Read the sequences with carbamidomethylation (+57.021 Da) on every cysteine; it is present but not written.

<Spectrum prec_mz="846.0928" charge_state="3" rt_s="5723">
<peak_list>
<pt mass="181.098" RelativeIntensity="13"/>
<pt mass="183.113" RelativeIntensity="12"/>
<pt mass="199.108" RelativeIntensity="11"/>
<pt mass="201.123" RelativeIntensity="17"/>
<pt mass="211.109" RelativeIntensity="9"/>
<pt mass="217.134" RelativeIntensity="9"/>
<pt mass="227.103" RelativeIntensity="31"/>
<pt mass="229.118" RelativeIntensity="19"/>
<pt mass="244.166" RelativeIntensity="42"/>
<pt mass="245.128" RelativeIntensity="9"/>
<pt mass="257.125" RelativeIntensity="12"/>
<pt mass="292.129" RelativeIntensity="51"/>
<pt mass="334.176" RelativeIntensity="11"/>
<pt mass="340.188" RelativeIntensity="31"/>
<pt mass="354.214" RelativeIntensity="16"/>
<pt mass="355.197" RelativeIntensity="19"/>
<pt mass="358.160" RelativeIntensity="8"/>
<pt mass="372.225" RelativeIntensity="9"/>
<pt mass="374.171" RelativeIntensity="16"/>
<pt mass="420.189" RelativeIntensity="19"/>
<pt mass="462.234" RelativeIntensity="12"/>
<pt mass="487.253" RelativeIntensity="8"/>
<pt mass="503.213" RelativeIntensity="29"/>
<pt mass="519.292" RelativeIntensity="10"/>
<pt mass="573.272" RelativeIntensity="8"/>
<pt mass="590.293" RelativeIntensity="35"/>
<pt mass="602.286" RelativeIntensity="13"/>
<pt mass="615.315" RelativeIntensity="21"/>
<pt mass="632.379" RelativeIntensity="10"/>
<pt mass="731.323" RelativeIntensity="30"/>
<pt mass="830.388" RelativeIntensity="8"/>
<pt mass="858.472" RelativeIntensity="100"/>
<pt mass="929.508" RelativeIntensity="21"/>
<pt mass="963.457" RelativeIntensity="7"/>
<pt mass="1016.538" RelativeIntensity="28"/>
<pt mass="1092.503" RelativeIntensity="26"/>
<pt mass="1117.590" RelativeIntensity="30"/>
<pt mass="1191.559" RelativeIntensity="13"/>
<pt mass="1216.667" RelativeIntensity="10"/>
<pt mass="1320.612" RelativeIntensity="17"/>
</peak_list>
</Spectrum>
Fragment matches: {"y2": 244.166, "y3": 372.225, "y4": 519.292, "y5": 632.379, "y7": 858.472, "y8": 929.508, "y9": 1016.538, "y10": 1117.590, "y11": 1216.667, "b3": 334.176, "b4": 462.234, "b5": 590.293, "b8": 963.457, "b9": 1092.503, "b10": 1191.559, "b11": 1320.612, "y3-H2O": 354.214, "y3-NH3": 355.197, "b5-NH3": 573.272, "internal-VT-H2O": 183.113, "internal-PE-CO": 199.108, "internal-VT": 201.123, "internal-EV-H2O": 211.109, "internal-PF-CO": 217.134, "internal-PE": 227.103, "internal-EV": 229.118, "internal-PF": 245.128, "internal-QQ": 257.125, "internal-YQ": 292.129, "internal-PEL": 340.188, "internal-EEV": 358.160, "internal-PFE": 374.171, "internal-YQQ": 420.189, "internal-PELF": 487.253, "internal-PFEE": 503.213, "internal-PFEEV": 602.286, "internal-PELFQ": 615.315, "internal-PFEEVE": 731.323}
Proposed peptides:
1. AVYQQPFEEVEVTSAPELFQPK | 0.99
Matched intensity: 97%
Backbone bonds with an ion: 15 of 21
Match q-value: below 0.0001

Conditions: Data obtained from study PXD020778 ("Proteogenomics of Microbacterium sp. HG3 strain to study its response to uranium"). The sample is from Microbacterium sp. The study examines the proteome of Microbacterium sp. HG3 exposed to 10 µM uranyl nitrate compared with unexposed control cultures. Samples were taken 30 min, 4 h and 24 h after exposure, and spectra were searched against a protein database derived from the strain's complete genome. Recorded for this sample: strain: HG3. Digestion: trypsin. Acquisition was done on Q Exactive HF.